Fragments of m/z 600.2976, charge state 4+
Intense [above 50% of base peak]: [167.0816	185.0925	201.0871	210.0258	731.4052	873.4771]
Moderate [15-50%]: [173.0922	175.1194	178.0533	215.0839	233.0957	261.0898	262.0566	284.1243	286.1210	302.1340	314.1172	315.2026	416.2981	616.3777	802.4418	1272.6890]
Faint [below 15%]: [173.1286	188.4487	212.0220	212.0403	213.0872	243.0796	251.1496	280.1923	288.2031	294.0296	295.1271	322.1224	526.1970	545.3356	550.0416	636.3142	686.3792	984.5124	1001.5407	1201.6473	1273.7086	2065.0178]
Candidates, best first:
1. EMAETAEAGHVASLQAADAEKLR - secure
Mods: none | Chemical formula: C99H164N30O37S | Error: +0.8 ppm | Matched intensity: 43% | Cleavages seen: 13 of 22 | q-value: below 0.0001 | Protein's organism: Leishmania tarentolae
Fragment ions: {"y1": 175.12, "a2": 233.10, "b2-H2O": 243.08, "b2": 261.09, "AET-H2O internal": 284.12, "y2": 288.20, "AET internal": 302.13, "b3-H2O": 314.12, "y3": 416.30, "y4": 545.34, "y5": 616.38, "y13(2+)": 686.38, "y6": 731.41, "y7": 802.44, "y8": 873.48, "y9-NH3": 984.51, "y9": 1001.54, "y11": 1201.65, "y12": 1272.69}

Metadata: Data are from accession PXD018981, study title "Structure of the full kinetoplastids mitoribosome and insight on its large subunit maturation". Species listed for the study: Leishmania tarentolae and Trypanosoma cruzi cruzi. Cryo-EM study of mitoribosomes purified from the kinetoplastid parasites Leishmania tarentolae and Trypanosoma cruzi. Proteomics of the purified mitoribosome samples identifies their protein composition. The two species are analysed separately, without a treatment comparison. Digested with trypsin. Tandem mass spectra were obtained on Q Exactive.